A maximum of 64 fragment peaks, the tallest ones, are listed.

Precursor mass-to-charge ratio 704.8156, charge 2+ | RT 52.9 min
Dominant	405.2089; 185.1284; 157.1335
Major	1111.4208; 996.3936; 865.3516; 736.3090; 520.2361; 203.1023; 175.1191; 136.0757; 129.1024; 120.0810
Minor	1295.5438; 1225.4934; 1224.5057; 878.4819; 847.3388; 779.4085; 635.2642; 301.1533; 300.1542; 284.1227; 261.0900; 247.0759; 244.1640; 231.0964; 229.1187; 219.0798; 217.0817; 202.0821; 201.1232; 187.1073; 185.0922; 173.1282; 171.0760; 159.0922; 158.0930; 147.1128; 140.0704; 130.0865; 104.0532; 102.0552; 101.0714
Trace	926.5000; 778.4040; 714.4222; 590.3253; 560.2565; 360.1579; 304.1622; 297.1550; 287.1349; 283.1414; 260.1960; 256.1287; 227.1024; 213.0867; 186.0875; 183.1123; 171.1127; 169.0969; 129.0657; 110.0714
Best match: IALDMETDDTER (prob. 99%)
PTMs: none | Chemical formula: C56H93N15O25S | Bond coverage: 11 of 11 | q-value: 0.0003 | Neutral mass: 1407.617 Da | Residues the ladder does not order: none
Interpreted peaks:
102.0552,imm(E)
104.0532,imm(M)
157.1335,a2
158.0930,y1-17
175.1191,y1
185.1284,b2
201.1232,int LD-28
203.1023,int ET-28
213.0867,int ET-18
217.0817,int TD
219.0798,int DM-28
229.1187,int LD
231.0964,int ET
247.0759,int DM
261.0900,int ME
287.1349,y2-17
300.1542,int ALD
304.1622,y2
360.1579,int LDM
405.2089,y3
520.2361,y4
635.2642,y5
736.3090,y6
847.3388,y7-18
865.3516,y7
996.3936,y8
1111.4208,y9
1224.5057,y10
1295.5438,y11

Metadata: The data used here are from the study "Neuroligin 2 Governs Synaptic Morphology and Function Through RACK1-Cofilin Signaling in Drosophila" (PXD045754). Derived from Drosophila melanogaster. The sample: extract: affinity pull-down. Digested with trypsin. The peptide ions were fragmented by HCD; the mass spectrometer was Q Exactive.